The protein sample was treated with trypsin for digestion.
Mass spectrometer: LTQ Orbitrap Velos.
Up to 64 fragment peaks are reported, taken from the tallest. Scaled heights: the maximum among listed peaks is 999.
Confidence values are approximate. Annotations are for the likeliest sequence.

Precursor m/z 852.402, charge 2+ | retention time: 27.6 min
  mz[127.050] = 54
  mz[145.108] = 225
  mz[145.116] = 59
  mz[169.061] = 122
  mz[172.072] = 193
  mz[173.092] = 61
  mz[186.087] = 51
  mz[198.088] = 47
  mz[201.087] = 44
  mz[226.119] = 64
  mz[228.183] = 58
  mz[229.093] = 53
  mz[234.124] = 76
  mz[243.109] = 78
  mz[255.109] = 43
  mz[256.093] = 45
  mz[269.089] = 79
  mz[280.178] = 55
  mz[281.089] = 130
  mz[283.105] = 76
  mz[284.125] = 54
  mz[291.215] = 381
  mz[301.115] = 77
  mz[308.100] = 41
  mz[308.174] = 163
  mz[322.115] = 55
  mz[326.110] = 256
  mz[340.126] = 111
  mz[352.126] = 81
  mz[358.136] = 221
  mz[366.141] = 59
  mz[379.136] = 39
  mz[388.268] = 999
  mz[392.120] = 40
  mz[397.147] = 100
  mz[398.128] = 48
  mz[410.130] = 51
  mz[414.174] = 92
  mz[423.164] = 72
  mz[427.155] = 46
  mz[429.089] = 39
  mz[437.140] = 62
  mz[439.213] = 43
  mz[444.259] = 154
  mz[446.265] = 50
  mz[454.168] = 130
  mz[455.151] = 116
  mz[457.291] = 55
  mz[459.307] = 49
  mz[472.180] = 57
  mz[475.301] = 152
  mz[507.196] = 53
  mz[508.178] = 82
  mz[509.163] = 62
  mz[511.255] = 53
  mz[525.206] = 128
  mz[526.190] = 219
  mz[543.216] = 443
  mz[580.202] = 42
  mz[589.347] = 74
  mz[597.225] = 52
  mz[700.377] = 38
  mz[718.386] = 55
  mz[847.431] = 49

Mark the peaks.
291.215 = y1 +K(itraq4), 388.268 = y2 +P, 475.301 = y3 +S, 589.347 = y4 +N, 718.386 = y5 +E, 847.431 = y6 +E, 301.115 = b3 +(ac)-SGN, 358.136 = b4 +G, 472.180 = b5 +N, 543.216 = b6 +A, 457.291 = y3-18, 700.377 = y5-18, 169.061 = b2-18, 283.105 = b3-18, 340.126 = b4-18, 454.168 = b5-18, 455.151 = b5-17, 525.206 = b6-18, 526.190 = b6-17, 597.225 = b7-17, 172.072 = GN internal, 173.092 = AT internal, 186.087 = NA internal, 201.087 = AE internal, 229.093 = GNG internal, 243.109 = GNA internal

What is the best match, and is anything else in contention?
(ac)-SGNGNAAATAEENSPK(itraq4)
Match confidence: almost certain
Also possible: none

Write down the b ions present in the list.
b3, b4, b5 and b6.

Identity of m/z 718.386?
Ion: y5. m/z: 718.386. Corresponds to the last 5 residues (ENSPK), charge 1+.